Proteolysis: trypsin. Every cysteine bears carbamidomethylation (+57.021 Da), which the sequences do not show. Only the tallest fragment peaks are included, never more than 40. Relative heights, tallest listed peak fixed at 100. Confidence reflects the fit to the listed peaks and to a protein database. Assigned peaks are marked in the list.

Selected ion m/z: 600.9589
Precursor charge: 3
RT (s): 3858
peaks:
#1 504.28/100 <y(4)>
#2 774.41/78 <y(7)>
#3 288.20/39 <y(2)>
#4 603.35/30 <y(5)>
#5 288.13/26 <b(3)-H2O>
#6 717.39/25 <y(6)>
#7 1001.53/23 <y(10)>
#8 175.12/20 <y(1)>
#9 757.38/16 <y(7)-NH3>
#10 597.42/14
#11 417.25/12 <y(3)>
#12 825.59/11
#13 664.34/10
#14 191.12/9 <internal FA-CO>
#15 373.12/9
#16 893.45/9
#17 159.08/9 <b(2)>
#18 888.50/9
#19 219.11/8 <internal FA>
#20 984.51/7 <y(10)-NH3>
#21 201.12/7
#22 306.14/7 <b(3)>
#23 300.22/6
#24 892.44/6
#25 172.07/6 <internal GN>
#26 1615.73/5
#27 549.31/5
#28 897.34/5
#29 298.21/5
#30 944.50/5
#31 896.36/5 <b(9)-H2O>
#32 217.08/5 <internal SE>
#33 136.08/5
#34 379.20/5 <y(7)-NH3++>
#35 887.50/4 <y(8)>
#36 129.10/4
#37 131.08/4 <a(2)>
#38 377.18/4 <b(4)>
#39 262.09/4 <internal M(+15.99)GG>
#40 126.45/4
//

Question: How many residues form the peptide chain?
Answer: Residues: 17.

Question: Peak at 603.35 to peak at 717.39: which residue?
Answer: The gap is 114.04, which matches asparagine (N), residue mass 114.04.

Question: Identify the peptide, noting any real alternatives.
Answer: {"GTFAFEM(+15.99)GGLGNVSEIR": "99%"}

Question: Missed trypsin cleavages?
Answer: No.

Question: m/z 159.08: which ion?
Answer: The peak at m/z 159.08 belongs to b(2), i.e. the first 2 residues (GT), charge 1+.

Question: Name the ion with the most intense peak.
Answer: Peak m/z 504.28 -> y(4): the last 4 residues (SEIR), charge 1+.

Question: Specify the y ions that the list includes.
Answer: y1, y2, y3, y4, y5, y6, y7, y8 and y10.